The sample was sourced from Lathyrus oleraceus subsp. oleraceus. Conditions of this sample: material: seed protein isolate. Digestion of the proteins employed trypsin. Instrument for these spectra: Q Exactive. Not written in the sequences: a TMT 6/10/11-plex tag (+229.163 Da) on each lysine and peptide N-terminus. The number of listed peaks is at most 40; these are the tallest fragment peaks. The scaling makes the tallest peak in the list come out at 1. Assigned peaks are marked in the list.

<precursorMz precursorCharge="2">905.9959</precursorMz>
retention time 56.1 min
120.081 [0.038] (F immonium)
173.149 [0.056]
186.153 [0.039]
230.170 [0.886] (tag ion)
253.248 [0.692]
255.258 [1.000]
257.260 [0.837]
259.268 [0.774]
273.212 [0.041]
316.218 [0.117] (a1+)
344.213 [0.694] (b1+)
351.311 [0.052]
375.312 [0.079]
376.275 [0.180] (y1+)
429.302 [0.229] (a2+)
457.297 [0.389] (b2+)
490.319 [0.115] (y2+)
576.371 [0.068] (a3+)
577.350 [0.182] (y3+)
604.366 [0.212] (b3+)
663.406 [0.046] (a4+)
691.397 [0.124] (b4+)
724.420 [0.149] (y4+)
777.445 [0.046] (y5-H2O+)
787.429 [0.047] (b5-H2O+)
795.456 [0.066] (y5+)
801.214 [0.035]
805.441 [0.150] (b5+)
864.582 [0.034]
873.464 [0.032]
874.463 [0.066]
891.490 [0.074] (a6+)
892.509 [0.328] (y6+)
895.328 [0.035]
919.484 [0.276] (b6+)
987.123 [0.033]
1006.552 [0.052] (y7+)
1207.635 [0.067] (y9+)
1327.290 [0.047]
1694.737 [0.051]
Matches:
- NIFSNNPAFSNK - almost certain
Theoretical neutral mass: 1809.9779 Da; Precursor mass error: -0.4 ppm; Intensity explained: 54%; Bonds covered: 11 of 11; Protein match: p54 protein (p54, O49927); Residues: 292-303; Neutral mass: 1809.977 Da; Cleavage: one end was not made by the enzyme; Residues the ladder does not order: none